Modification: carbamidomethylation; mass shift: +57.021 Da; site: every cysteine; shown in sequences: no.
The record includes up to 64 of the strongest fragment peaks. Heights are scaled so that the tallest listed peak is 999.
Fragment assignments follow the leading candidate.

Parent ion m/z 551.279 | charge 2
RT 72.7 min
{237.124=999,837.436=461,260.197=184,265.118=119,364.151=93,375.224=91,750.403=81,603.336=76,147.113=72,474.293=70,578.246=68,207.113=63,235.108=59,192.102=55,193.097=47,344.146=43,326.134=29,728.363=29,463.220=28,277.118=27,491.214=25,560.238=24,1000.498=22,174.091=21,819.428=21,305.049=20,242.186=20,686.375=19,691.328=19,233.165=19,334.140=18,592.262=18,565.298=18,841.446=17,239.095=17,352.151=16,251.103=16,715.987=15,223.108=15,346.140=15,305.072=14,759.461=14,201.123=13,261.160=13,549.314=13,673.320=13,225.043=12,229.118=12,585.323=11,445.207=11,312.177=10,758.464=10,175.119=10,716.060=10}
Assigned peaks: 147.113 [y1 +K], 260.197 [y2 +L], 375.224 [y3 +D], 474.293 [y4 +V], 603.336 [y5 +E], 750.403 [y6 +F], 837.436 [y7 +S], 1000.498 [y8 +Y], 265.118 [b2 +TY], 352.151 [b3 +S], 242.186 [y2-H2O], 585.323 [y5-H2O], 819.428 [y7-H2O], 334.140 [b3-H2O], 237.124 [a2], 201.123 [internal EV-CO], 207.113 [internal SF-CO], 223.108 [internal YS-CO], 229.118 [internal EV], 235.108 [internal SF], 251.103 [internal YS], 277.118 [internal FE], 326.134 [internal EVD-H2O], 344.146 [internal EVD], 346.140 [internal SFE-H2O], 364.151 [internal SFE], 463.220 [internal SFEV], 491.214 [internal FEVD]
What it could be:
* TYSFEVDLK [firm]
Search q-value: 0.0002

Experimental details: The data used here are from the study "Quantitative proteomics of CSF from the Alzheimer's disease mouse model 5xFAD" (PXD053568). The sample is from Mus musculus. Experimental condition: material: cerebrospinal fluid. Digestion of the proteins employed trypsin. Mass spectrometer Q Exactive HF, fragmentation HCD.